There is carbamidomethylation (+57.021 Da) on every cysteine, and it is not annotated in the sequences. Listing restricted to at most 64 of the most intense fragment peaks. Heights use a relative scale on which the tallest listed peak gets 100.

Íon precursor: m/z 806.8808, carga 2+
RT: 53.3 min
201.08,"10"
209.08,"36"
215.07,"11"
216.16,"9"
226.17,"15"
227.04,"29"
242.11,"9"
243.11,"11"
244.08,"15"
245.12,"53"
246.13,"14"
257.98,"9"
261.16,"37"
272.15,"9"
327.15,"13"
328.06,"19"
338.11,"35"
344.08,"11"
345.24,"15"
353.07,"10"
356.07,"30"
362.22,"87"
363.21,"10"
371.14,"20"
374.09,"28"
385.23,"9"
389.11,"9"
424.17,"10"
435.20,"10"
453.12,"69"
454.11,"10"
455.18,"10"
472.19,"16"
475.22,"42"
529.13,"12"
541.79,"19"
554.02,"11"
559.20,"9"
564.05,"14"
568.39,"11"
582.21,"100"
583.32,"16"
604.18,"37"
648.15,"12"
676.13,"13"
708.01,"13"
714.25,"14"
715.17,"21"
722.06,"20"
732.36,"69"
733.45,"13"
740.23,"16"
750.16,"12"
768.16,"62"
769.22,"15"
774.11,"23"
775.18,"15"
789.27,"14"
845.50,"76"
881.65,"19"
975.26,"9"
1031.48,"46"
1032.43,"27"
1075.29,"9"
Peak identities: 261.16 -> y2+, 362.22 -> y3+, 475.22 -> y4+, 604.18 -> y5+, 732.36 -> y6+, 845.50 -> y7+, 1031.48 -> y8+, 209.08 -> b2+, 338.11 -> b3+, 453.12 -> b4+, 582.21 -> b5+, 768.16 -> b6+, 243.11 -> y2-H2O+, 244.08 -> y2-NH3+, 435.20 -> b4-H2O+, 750.16 -> b6-H2O+, 740.23 -> a6+, 363.21 -> y3+ isotope, 454.11 -> b4+ isotope, 583.32 -> b5+ isotope, 733.45 -> y6+ isotope, 769.22 -> b6+ isotope, 1032.43 -> y8+ isotope
Candidates, best first:
1. (pyro)-QPEDEWIQEITNK: 0.99
Chemical formula: C71H105N17O26
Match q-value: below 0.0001
From protein: N5-carboxyaminoimidazole ribonucleotide synthase (purK, P12045)
Stretches of unproven order: Q1-P2, N12-K13

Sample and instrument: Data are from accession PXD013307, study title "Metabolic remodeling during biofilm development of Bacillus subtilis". The sample derives from Bacillus subtilis subsp. subtilis NCIB 3610 = ATCC 6051 = DSM 10. The sample: strain: NCIB 3610; material: pellicle biofilm cells; time: 32 h. The protein sample was treated with trypsin for digestion. Tandem mass spectra were obtained by HCD. Fragment m/z values are accurate only to about 0.5.